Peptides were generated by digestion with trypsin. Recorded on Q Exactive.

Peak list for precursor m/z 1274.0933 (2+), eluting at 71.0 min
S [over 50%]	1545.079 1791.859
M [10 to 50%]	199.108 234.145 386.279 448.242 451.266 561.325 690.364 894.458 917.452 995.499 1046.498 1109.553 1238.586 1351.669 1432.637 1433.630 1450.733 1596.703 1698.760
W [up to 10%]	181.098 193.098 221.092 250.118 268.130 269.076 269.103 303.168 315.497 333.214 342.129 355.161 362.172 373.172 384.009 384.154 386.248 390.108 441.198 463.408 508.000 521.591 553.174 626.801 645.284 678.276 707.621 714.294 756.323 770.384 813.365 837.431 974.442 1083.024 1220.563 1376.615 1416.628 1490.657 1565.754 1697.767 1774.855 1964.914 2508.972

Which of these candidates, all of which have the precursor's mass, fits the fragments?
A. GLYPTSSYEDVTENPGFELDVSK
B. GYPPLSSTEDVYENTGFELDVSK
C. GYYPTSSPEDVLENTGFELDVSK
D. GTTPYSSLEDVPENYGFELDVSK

(C)
Series b and y, matched ions: 7 for A, 11 for B, 17 for C and 9 for D.

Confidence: very high
Annotation: 234.145: y(2); 333.214: y(3); 448.242: y(4); 561.325: y(5); 690.364: y(6); 837.431: y(7); 894.458: y(8); 995.499: y(9); 1109.553: y(10); 1238.586: y(11); 1351.669: y(12); 1450.733: y(13); 1565.754: y(14); 1791.859: y(16); 221.092: b(2); 384.154: b(3); 756.323: b(7); 1220.563: y(11)-H2O; 1774.855: y(16)-NH3; 193.098: a(2); 181.098: internal PT-H2O; 199.108: internal PT; 342.129: internal PED; 362.172: internal YPT; 373.172: internal PTSS; 441.198: internal PEDV